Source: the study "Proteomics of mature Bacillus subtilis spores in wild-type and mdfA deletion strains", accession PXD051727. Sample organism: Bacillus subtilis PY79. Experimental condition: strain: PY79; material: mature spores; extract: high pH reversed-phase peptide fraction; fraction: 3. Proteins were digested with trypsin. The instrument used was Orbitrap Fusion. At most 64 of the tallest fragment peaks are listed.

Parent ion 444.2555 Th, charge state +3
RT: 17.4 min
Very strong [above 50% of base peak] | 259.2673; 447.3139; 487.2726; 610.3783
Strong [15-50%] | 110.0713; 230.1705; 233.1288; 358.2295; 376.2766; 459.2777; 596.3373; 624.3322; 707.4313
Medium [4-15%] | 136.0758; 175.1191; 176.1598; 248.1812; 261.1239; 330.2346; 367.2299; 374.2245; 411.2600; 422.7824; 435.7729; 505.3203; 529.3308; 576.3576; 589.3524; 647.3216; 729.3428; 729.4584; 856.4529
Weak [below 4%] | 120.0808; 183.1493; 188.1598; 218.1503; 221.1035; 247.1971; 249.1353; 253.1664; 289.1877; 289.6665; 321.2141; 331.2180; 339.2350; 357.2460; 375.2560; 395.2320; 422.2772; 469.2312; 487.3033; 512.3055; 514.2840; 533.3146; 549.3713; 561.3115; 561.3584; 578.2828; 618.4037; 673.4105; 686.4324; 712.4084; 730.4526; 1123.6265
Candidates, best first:
1) [+229.1629]-QEHPYAK[+229.1629] [99%]
Molecular formula: C55[13C]8H97N13[15N]2O16; Protein's organism: Bacillus subtilis; Measured neutral mass: 1329.745 Da; Order not shown by the fragments: none
What each peak is: {"110.0713": "imm(H)", "136.0758": "imm(Y)", "230.1705": "tag ion", "233.1288": "PY-CO internal", "261.1239": "PY internal", "330.2346": "a1", "358.2295": "b1", "376.2766": "y1", "447.3139": "y2", "459.2777": "a2", "487.2726": "b2", "596.3373": "a3", "610.3783": "y3", "624.3322": "b3", "707.4313": "y4"}